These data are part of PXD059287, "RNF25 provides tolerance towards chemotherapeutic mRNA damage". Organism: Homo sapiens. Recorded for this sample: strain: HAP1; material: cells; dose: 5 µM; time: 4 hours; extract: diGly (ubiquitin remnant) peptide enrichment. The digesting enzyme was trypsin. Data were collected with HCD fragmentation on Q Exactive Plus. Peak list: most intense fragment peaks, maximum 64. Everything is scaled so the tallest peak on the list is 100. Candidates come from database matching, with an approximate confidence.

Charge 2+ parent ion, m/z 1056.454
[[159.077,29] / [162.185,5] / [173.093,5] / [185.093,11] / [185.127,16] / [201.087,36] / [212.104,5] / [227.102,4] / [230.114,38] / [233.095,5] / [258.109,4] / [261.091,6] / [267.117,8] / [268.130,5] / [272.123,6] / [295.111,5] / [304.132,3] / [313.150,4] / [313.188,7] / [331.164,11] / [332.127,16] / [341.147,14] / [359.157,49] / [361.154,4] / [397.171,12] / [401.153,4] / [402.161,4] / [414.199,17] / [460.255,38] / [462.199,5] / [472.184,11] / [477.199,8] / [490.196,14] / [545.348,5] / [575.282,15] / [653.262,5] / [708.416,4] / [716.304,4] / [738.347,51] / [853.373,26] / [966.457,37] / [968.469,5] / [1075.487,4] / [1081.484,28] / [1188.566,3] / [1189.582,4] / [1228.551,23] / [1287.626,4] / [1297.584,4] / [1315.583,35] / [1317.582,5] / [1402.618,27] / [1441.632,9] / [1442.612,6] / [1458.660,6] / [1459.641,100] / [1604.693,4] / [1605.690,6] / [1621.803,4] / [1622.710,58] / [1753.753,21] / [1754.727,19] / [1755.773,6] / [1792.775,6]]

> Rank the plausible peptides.
SAAEMYGSSFDLDYDFQR(+10.01)
Estimated confidence: 99%
Not ruled out: n/a

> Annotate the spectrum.
b2 = 159.077, AE-CO internal = 173.093, y1 = 185.127, AE internal = 201.087, b3-H2O = 212.104, b3 = 230.114, EM-CO internal = 233.095, EM internal = 261.091, MY-CO internal = 267.117, AAE internal = 272.123, MY internal = 295.111, y2 = 313.188, a4 = 331.164, AEM internal = 332.127, b4-H2O = 341.147, b4 = 359.157, y3 = 460.255, a5 = 462.199, b5-H2O = 472.184, b5 = 490.196, y4 = 575.282, b6 = 653.262, y5 = 738.347, y6 = 853.373, y7 = 966.457, y8 = 1081.484, y9 = 1228.551, y10-H2O = 1297.584, y10 = 1315.583, y11 = 1402.618, y12-H2O = 1441.632, y12-NH3 = 1442.612, y12 = 1459.641, y13-H2O = 1604.693, y13-NH3 = 1605.690, y13 = 1622.710, y14 = 1753.753